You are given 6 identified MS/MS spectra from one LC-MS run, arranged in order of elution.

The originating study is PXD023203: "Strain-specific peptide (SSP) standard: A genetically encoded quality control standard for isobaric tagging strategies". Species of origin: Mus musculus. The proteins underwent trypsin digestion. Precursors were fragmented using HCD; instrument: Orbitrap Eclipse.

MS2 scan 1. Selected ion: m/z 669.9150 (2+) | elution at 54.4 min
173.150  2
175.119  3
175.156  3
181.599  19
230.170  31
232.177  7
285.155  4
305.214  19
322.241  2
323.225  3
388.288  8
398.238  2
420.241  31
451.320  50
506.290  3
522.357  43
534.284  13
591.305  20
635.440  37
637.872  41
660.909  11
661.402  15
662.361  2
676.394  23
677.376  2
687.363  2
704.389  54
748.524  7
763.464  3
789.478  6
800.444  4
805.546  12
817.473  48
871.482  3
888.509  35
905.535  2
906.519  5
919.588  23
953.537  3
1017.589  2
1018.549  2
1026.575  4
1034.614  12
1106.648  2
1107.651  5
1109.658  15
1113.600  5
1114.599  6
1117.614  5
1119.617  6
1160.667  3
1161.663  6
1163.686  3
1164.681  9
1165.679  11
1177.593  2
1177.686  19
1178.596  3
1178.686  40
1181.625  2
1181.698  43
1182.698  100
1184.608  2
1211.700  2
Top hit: [TMTpro]-DNGLLAK[TMTpro]
Est. probability: 90%
Modified residues: a TMTpro tag on the N-terminus and a TMTpro tag on K7
Formula: C47[13C]14H105N11[15N]4O17
Theoretical neutral mass: 1337.8164 Da
Backbone bonds with an ion: 6 of 6
Ions assigned: y_1 at 451.320, y_2 at 522.357, y_3 at 635.440, y_4 at 748.524, y_5 at 805.546, y_6 at 919.588, b_1 at 420.241, b_2 at 534.284, b_3 at 591.305, b_4 at 704.389, b_5 at 817.473, b_6 at 888.509, b_4-NH3 at 687.363, b_5-NH3 at 800.444, b_6-NH3 at 871.482, a_2 at 506.290, a_4 at 676.394, a_5 at 789.478, prec-H2O 2+ at 660.909, prec-NH3 2+ at 661.402, int. NGL at 285.155, int. NGLL at 398.238, cleaved tag at 305.214

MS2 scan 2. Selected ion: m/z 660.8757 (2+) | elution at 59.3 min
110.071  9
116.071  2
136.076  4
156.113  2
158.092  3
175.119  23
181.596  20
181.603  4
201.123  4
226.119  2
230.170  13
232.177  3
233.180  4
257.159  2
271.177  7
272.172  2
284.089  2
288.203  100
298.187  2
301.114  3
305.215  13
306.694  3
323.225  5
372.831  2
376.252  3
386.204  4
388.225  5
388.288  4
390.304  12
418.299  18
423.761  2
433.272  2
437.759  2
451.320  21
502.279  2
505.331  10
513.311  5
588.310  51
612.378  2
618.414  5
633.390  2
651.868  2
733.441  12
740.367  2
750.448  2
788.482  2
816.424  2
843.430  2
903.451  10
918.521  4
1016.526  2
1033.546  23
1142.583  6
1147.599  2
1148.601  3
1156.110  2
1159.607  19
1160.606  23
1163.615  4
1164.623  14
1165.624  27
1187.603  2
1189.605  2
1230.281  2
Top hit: [TMTpro]-ISIDGQDIR
Est. probability: 99%
Modified residues: a TMTpro tag on the N-terminus
Formula: C50[13C]7H98N14[15N]2O19
Theoretical neutral mass: 1319.7370 Da
Backbone bonds with an ion: 7 of 8
Ions assigned: y_1 at 175.119, y_2 at 288.203, y_5 at 588.310, y_7 at 816.424, y_8 at 903.451, b_1 at 418.299, b_2 at 505.331, b_3 at 618.414, b_4 at 733.441, b_6 at 918.521, b_7 at 1033.546, y_1-NH3 at 158.092, y_2-NH3 at 271.177, y_3-NH3 at 386.204, b_7-NH3 at 1016.526, a_1 at 390.304, prec-H2O 2+ at 651.868, int. SI at 201.123, int. DGQ at 301.114, cleaved tag at 305.215

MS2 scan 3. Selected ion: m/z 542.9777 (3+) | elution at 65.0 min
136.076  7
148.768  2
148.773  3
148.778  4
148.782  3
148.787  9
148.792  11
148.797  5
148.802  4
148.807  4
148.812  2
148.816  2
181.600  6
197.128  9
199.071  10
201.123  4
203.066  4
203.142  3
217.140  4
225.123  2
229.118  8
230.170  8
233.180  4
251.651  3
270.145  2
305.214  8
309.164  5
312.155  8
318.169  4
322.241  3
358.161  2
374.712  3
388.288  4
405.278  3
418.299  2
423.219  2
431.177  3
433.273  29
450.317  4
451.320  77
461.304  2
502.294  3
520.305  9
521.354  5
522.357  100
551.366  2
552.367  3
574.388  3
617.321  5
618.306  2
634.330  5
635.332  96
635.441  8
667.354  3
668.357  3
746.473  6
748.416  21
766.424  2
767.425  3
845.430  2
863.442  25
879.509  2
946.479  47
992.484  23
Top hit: [TMTpro]-QVSEDELAK[TMTpro]
Est. probability: 95%
Alternative assignments: [TMTpro]-QSVEDELAK[TMTpro], 5%
Modified residues: a TMTpro tag on the N-terminus and a TMTpro tag on K9
Formula: C58[13C]14H121N13[15N]4O24
Theoretical neutral mass: 1625.9121 Da
Backbone bonds with an ion: 6 of 8
Ions assigned (top candidate): y_1 at 451.320, y_2 at 522.357, y_3 at 635.441, y_5 at 879.509, b_1 at 433.273, b_4 at 748.416, b_5 at 863.442, b_6 at 992.484, y_4-H2O at 746.473, b_5-H2O at 845.430, a_1 at 405.278, int. DEL at 358.161, int. VSED at 431.177, cleaved tag at 305.214

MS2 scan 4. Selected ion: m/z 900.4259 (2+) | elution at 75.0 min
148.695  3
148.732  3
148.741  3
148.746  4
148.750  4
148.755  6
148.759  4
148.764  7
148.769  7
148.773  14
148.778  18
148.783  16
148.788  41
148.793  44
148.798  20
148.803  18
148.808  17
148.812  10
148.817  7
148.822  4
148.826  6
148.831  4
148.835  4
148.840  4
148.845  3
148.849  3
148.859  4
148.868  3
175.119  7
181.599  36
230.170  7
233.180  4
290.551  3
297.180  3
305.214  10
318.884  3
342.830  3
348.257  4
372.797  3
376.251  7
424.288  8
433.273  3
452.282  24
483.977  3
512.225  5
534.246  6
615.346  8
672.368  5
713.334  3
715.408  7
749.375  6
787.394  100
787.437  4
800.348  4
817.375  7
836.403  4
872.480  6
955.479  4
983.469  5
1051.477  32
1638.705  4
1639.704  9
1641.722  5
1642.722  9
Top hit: [TMTpro]-ASNGDSFPWNNMR
Est. probability: 90%
Modified residues: a TMTpro tag on the N-terminus
Formula: C71[13C]7H115N21[15N]2O24S
Theoretical neutral mass: 1798.8382 Da
Backbone bonds with an ion: 6 of 12
Ions assigned: y_1 at 175.119, y_4 at 534.246, y_6 at 817.375, y_8 at 1051.477, b_1 at 376.251, b_5 at 749.375, b_6 at 836.403, b_7 at 983.469, y_6-NH3 at 800.348, a_1 at 348.257, a_7 at 955.479, cleaved tag at 305.214

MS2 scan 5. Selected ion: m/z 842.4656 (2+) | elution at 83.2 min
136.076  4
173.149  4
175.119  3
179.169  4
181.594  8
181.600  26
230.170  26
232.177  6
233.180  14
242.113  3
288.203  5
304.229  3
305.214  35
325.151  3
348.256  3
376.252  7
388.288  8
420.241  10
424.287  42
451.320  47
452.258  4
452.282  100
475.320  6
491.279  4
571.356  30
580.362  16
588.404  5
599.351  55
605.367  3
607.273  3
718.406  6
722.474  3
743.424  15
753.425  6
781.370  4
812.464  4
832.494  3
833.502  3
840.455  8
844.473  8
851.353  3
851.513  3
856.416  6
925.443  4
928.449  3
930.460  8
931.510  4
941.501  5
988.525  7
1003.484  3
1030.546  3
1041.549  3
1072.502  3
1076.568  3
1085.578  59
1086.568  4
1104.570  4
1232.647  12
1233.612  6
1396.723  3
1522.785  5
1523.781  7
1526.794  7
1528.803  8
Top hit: [TMTpro]-FFPGSTYEK[TMTpro]
Est. probability: 99%
Modified residues: a TMTpro tag on the N-terminus and a TMTpro tag on K9
Formula: C68[13C]14H120N12[15N]4O21
Theoretical neutral mass: 1682.9165 Da
Backbone bonds with an ion: 8 of 8
Ions assigned: y_1 at 451.320, y_2 at 580.362, y_3 at 743.424, y_4 at 844.473, y_5 at 931.510, y_6 at 988.525, y_7 at 1085.578, y_8 at 1232.647, b_1 at 452.282, b_2 at 599.351, b_4 at 753.425, b_5 at 840.455, b_6 at 941.501, b_7 at 1104.570, b_8 at 1233.612, a_1 at 424.287, a_2 at 571.356, a_5 at 812.464, a_7 at 1076.568, int. PGS at 242.113, immonium Y at 136.076, cleaved tag at 305.214, y_7 iso1 at 1086.568

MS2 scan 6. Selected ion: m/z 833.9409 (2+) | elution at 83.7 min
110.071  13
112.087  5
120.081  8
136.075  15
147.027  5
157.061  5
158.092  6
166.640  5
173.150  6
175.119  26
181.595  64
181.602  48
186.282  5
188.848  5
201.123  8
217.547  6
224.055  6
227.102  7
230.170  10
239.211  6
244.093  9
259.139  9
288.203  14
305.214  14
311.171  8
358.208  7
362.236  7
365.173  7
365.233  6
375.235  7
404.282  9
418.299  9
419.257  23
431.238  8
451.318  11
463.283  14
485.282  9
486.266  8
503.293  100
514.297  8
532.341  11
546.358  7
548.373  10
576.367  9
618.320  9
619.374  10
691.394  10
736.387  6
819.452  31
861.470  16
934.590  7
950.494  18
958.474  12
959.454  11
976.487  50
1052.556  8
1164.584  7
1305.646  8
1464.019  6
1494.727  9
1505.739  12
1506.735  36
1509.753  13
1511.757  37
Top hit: [TMTpro]-GTLDQMVDQVTR
Est. probability: 99%
Modified residues: a TMTpro tag on the N-terminus
Formula: C63[13C]7H120N18[15N]2O24S
Theoretical neutral mass: 1665.8681 Da
Backbone bonds with an ion: 10 of 11
Ions assigned: y_1 at 175.119, y_3 at 375.235, y_4 at 503.293, y_5 at 618.320, y_8 at 976.487, y_11 at 1305.646, b_1 at 362.236, b_2 at 463.283, b_3 at 576.367, b_4 at 691.394, b_5 at 819.452, b_6 at 950.494, b_8 at 1164.584, y_1-NH3 at 158.092, y_2-NH3 at 259.139, y_3-NH3 at 358.208, y_4-H2O at 485.282, y_4-NH3 at 486.266, y_8-H2O at 958.474, y_8-NH3 at 959.454, a_3 at 548.373, int. VT at 201.123, int. DQ at 244.093, immonium R-NH3 at 112.087, cleaved tag at 305.214